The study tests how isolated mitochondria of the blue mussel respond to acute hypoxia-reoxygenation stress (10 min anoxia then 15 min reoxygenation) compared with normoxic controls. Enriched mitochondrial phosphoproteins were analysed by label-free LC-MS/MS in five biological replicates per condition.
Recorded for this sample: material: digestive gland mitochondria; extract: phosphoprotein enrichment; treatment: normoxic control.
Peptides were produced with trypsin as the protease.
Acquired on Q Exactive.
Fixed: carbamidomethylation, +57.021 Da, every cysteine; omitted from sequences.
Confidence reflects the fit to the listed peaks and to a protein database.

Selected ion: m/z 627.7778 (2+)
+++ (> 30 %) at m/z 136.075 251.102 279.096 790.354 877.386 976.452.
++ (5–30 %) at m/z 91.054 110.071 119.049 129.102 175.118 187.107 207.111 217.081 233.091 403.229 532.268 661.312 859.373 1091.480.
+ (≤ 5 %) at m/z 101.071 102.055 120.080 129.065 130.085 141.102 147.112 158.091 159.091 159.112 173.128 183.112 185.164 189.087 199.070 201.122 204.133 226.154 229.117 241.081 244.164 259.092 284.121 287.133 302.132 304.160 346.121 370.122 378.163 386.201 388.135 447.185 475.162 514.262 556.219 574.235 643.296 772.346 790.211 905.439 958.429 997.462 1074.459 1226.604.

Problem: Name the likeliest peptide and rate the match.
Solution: YDVSEEEVER, very strong, 99%

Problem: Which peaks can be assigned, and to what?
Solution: y(7) (877.386) | imm Y (136.075) | b(2) (279.096) | y(8) (976.452) | y(6) (790.354) | a(2) (251.102) | y(5) (661.312) | y(1) (175.118) | y(9) (1091.480) | y(4) (532.268) | y(3) (403.229) | VS internal (187.107) | SE internal (217.081) | y(7)-H2O (859.373) | imm E (102.055) | y(2) (304.160) | y(2)-NH3 (287.133) | SEEE internal (475.162) | VS-CO internal (159.112) | DVS internal (302.132) | y(6)-H2O (772.346) | b(3) (378.163) | EV-CO internal (201.122) | EE internal (259.092) | y(9)-NH3 (1074.459) | EV internal (229.117) | SE-H2O internal (199.070) | SEE internal (346.121) | y(4)-H2O (514.262) | DVS-H2O internal (284.121) | b(4)-H2O (447.185) | y(3)-NH3 (386.201) | y(1)-NH3 (158.091) | y(5)-H2O (643.296) | SE-CO internal (189.087) | EE-H2O internal (241.081) | EEE internal (388.135) | EEE-H2O internal (370.122)

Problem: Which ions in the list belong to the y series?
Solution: y1, y2, y3, y4, y5, y6, y7, y8 and y9.

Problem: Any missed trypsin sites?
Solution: No site was missed.

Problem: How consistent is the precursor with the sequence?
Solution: The theoretical value, m/z 627.7779, yields a relative error of -0.1 ppm.